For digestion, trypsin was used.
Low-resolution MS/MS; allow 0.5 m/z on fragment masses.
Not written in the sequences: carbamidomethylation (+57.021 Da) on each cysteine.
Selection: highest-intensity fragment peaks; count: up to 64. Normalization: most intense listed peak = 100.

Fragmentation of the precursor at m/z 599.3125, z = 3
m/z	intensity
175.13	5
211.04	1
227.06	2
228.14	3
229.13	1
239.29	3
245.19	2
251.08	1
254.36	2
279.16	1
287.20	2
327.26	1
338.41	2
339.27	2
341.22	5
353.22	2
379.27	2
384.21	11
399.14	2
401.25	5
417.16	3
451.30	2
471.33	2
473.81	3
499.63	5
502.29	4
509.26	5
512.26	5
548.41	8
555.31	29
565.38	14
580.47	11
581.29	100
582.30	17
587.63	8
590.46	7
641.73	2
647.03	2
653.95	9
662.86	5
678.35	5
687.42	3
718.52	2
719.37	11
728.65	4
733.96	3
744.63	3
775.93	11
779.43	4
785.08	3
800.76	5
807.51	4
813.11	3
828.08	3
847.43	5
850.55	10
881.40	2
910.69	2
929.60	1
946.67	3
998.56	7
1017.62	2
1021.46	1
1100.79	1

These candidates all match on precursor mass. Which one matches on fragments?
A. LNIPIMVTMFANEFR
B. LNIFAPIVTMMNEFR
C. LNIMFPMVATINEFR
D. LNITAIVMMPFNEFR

C, which is LNIMFPMVATINEFR. b and y ions that find a matching peak: 7 for A, 8 for B, 15 for C and 7 for D.

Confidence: confident
Peaks accounted for: {"y_10-NH3++": 581.29, "y_4": 565.38, "y_10-H2O++": 580.47, "y_12-H2O++": 719.37, "y_13-H2O++": 775.93, "y_7": 850.55, "y_11-H2O++": 653.95, "y_4-NH3": 548.41, "b_9++": 509.26, "y_5": 678.35, "y_1": 175.13, "b_3": 341.22, "b_7": 847.43, "y_11++": 662.86, "y_6": 779.43, "b_8++": 473.81, "y_13++": 785.08, "b_2": 228.14, "y_3": 451.30}